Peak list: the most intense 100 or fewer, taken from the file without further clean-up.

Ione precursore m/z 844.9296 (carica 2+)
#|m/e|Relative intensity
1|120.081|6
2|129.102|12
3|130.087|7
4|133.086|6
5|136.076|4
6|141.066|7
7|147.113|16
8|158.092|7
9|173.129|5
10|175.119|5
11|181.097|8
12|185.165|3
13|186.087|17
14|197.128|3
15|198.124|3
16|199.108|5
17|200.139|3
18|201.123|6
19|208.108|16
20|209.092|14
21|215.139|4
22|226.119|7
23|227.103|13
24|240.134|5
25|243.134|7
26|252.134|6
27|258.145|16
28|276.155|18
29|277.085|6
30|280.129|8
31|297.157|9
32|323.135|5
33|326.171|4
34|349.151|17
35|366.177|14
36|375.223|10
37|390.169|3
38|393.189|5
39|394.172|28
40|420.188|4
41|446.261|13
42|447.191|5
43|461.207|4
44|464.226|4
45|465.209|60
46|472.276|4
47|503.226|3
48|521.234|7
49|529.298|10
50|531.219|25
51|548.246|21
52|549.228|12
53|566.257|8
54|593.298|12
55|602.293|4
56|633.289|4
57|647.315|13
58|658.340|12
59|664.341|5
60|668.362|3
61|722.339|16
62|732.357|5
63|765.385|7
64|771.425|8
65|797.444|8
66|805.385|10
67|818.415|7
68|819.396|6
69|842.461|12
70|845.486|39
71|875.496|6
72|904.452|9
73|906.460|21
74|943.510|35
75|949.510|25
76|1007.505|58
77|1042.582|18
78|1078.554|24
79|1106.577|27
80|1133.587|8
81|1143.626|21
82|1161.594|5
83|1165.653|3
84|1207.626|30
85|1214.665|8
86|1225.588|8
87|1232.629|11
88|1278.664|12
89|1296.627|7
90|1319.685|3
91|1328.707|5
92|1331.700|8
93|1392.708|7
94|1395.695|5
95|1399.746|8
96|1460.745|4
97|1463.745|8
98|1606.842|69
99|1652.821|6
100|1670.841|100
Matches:
* QPANATVTAIEM[+15.9949]AVEK - 99%
Elemental formula: C71H121N19O26S
Precursor mass error: -0.3 ppm
Bonds covered: 13 of 15
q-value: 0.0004
Marked peaks:
129.102,y1-H2O+
130.087,y1-NH3+
147.113,y1+
158.092,int AN-CO
173.129,int TV-CO
186.087,int AN
198.124,a2+
201.123,int TV
208.108,b2-H2O+
209.092,b2-NH3+
215.139,int IE-CO
226.119,b2+
243.134,int IE
258.145,y2-H2O+
276.155,y2+
277.085,int EM[+15.9949]
280.129,b3-NH3+
297.157,b3+
375.223,y3+
390.169,int IEM[+15.9949]
393.189,b4-H2O+
394.172,b4-NH3+
446.261,y4+
447.191,int EM[+15.9949]AV
461.207,int AIEM[+15.9949]
464.226,b5-H2O+
465.209,b5-NH3+
529.298,y5-CH4SO+
566.257,b6-NH3+
593.298,y5+
658.340,y6-CH4SO+
664.341,b7-H2O+
722.339,y6+
765.385,b8-H2O+
771.425,y7-CH4SO+
842.461,y8-CH4SO+
906.460,y8+
943.510,y9-CH4SO+
949.510,b10-H2O+
1007.505,y9+
1042.582,y10-CH4SO+
1078.554,b11-H2O+
1106.577,y10+
1143.626,y11-CH4SO+
1207.626,y11+
1214.665,y12-CH4SO+
1225.588,b12-H2O+
1278.664,y12+
1296.627,b13-H2O+
1328.707,y13-CH4SO+
1392.708,y13+
1395.695,b14-H2O+
1399.746,y14-CH4SO+
1463.745,y14+

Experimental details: The peptides come from proteins digested with trypsin. Source instrument: Q Exactive. Fragments with a clear isotope pattern were recalculated as singly charged ions.